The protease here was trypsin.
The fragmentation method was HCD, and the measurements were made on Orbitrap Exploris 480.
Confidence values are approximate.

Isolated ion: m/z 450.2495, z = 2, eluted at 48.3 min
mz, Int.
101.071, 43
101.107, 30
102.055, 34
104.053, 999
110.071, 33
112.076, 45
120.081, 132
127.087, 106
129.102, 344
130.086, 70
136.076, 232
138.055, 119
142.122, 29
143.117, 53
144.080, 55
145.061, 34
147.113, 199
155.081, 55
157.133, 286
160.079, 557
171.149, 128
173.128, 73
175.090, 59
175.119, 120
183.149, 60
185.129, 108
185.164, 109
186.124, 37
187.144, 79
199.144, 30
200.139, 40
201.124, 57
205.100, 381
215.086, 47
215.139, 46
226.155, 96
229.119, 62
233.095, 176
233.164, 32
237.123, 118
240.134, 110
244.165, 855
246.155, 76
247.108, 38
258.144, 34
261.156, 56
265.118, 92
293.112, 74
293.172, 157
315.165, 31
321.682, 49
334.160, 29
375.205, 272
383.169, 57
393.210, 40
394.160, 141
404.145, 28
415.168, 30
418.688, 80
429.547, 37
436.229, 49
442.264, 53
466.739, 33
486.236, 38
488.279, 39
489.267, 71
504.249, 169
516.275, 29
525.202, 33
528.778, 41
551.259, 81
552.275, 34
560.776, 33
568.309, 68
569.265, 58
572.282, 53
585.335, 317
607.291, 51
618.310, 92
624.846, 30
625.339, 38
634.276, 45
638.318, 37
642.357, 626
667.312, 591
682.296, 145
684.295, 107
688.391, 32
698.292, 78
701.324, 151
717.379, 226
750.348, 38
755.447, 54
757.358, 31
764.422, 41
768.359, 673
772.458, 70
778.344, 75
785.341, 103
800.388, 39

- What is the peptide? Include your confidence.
  GSIGPLEAR - 0.99

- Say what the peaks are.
  102.06 = E immonium, 145.06 = b2, 175.12 = y1, 240.13 = b3-H2O, 246.16 = y2, 258.14 = b3, 293.17 = y5^2, 315.17 = b4, 321.68 = y6^2, 488.28 = y4, 568.31 = y5-NH3, 585.34 = y5, 642.36 = y6, 755.45 = y7
Looks chimeric with: MTYEMPK/2 at m/z 450.20, with 147.11 = y1, 233.10 = b2, 244.17 = y2, 375.21 = y3, 504.25 = y4, 525.20 = b4, 667.31 = y5, 768.36 = y6